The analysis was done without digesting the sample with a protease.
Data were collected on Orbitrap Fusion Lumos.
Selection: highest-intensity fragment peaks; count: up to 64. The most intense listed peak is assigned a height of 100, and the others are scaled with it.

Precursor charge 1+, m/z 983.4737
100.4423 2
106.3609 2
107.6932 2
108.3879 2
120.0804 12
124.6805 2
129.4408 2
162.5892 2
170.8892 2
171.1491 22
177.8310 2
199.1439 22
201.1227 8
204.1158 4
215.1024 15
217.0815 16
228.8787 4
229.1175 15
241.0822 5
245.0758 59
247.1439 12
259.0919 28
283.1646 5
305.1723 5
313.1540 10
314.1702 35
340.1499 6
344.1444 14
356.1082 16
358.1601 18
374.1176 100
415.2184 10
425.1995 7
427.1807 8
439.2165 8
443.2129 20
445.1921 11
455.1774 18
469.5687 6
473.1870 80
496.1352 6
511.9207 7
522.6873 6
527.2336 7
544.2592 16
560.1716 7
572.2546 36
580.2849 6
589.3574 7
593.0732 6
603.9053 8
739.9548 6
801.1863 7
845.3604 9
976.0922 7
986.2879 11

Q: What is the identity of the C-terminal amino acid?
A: Phenylalanine, written F.

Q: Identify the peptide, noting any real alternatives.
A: VVDEEVFF (very strong)

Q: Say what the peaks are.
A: internal DEE (374.1176), internal VDEE (473.1870), b5 (572.2546), b3 (314.1702), a2 (171.1491), b2 (199.1439), b4 (443.2129), internal EEV (358.1601), a5 (544.2592), internal DEE-H2O (356.1082), internal VDE (344.1444), Imm-F (120.0804), a4 (415.2184), y2 (313.1540), b4-H2O (425.1995), internal EEV-H2O (340.1499)

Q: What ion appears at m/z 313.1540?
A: The ion y2 gives the peak at m/z 313.1540; it corresponds to the last 2 residues (FF), charge 1+.

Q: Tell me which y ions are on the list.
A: y2.